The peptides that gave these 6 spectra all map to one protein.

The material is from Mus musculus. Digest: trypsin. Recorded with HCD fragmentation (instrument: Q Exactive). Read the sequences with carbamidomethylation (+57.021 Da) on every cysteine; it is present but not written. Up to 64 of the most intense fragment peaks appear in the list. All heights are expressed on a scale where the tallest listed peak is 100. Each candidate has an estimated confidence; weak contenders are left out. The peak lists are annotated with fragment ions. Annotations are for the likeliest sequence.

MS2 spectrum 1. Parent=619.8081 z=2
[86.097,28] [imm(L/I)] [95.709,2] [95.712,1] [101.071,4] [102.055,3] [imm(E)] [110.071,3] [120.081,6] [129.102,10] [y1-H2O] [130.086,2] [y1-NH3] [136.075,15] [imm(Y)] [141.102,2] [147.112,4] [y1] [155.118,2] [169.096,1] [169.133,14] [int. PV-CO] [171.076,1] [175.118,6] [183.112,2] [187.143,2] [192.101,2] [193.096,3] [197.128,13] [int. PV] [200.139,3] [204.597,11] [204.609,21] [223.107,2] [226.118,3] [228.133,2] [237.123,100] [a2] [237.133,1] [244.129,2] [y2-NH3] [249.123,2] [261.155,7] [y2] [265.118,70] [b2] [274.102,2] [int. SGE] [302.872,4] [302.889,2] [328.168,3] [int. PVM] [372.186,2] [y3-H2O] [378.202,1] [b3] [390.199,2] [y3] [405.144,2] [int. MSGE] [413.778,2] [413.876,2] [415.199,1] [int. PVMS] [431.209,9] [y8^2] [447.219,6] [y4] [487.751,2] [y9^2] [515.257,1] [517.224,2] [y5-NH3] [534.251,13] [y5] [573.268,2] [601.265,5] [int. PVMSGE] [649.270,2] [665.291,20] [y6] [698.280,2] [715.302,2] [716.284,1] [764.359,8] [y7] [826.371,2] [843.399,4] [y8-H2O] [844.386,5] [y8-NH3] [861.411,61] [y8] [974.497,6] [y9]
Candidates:
1. TYIPVMSGENK	high

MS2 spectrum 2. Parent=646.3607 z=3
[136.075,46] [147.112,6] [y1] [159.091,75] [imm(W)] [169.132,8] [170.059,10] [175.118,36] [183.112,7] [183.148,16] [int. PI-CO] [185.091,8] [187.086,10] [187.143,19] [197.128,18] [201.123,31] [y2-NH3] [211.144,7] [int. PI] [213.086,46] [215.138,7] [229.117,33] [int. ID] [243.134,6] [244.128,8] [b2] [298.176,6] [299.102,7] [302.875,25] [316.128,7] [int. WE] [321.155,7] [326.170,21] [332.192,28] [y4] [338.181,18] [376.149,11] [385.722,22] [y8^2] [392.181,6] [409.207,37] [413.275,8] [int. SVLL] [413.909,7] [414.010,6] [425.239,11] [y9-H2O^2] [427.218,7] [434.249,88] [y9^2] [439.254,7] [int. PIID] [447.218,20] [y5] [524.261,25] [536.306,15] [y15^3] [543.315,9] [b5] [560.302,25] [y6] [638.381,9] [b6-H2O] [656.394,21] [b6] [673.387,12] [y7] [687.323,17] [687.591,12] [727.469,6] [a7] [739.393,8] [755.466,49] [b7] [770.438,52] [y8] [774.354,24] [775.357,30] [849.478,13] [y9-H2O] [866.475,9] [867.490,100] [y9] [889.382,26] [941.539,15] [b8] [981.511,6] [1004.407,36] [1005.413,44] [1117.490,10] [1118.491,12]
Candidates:
1. KDSVLLVWEPPIIDGGAK	high

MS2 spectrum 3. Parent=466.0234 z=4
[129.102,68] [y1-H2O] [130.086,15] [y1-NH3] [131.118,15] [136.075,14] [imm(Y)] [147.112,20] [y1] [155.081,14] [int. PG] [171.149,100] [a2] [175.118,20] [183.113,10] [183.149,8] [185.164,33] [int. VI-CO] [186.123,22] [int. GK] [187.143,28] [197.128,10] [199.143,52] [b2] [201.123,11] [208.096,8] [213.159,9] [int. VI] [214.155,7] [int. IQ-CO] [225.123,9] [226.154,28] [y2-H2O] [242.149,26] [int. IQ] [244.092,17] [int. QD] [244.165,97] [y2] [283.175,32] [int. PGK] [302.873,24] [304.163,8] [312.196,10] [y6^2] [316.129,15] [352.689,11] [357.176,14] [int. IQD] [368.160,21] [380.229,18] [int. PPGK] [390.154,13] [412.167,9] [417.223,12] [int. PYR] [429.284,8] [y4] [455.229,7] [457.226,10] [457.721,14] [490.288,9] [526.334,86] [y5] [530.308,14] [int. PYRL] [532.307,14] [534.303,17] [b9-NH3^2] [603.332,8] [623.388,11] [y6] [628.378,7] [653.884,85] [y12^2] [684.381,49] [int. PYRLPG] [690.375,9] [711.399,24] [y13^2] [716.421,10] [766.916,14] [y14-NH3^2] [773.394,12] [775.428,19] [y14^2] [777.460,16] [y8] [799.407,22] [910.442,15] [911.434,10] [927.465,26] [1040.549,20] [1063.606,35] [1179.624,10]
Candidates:
1. VVIQDPYRLPGPPGKPK	high

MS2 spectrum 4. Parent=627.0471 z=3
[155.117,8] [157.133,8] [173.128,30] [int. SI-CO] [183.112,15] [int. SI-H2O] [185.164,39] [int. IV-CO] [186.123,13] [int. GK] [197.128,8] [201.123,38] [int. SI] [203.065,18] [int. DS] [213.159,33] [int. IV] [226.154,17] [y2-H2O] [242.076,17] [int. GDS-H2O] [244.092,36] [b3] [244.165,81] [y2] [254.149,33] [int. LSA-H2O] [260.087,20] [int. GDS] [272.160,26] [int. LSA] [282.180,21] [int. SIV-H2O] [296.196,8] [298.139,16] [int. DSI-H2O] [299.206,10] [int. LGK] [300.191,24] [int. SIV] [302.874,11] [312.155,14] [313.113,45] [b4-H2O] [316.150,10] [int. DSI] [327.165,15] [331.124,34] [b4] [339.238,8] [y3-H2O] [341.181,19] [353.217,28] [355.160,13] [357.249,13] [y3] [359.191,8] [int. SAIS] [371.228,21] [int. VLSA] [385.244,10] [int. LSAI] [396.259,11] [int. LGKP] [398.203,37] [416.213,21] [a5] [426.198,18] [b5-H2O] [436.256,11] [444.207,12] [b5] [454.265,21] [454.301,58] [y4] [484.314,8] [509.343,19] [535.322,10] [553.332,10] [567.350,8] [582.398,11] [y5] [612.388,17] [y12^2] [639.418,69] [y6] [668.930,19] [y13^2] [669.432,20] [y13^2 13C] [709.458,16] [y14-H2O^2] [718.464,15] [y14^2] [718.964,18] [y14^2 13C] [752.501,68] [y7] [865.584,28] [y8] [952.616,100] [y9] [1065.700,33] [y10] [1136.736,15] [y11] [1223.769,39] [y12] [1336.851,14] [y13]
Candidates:
1. AGDSIVLSAISILGKPLPK	high

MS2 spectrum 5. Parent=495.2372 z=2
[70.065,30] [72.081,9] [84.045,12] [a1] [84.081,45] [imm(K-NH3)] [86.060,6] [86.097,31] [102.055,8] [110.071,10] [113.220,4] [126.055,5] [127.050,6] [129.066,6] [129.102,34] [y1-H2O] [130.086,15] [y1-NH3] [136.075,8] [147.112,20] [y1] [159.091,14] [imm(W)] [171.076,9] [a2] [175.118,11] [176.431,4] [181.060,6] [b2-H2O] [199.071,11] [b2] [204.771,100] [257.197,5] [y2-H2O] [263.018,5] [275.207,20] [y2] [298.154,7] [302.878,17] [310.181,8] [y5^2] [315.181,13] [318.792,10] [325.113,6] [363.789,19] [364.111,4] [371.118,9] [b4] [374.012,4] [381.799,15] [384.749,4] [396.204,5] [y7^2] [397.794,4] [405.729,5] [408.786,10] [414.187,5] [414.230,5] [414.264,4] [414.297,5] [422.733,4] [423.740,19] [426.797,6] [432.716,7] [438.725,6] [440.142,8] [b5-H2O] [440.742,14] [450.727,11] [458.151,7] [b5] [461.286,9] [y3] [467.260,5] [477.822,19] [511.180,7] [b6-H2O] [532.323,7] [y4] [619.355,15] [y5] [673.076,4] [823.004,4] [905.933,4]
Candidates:
1. (-17.03)-QSGDSAWKK	high

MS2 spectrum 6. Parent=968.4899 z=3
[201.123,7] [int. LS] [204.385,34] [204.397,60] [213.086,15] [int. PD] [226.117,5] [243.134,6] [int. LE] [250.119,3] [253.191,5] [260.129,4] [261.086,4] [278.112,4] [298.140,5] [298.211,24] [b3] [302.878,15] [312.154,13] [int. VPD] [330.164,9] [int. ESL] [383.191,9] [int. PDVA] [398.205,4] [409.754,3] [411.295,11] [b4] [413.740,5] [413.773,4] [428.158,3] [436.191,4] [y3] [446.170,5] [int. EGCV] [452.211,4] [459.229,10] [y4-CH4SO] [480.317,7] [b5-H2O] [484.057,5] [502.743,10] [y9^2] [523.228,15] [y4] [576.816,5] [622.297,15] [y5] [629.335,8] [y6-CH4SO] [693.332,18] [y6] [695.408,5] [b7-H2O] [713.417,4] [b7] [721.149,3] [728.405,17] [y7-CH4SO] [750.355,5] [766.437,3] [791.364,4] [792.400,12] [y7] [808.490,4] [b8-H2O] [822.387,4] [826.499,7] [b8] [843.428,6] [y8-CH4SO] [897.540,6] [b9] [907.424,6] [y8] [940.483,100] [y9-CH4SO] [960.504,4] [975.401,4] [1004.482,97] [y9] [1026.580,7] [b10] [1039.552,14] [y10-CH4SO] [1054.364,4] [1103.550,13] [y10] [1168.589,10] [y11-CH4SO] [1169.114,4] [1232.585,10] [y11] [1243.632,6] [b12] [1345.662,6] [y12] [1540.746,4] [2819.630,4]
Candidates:
1. ALLLSQSLAEGCVESLEVPDVAVSNM(+15.99)R	high

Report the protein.
Titin (Ttn, A2ASS6).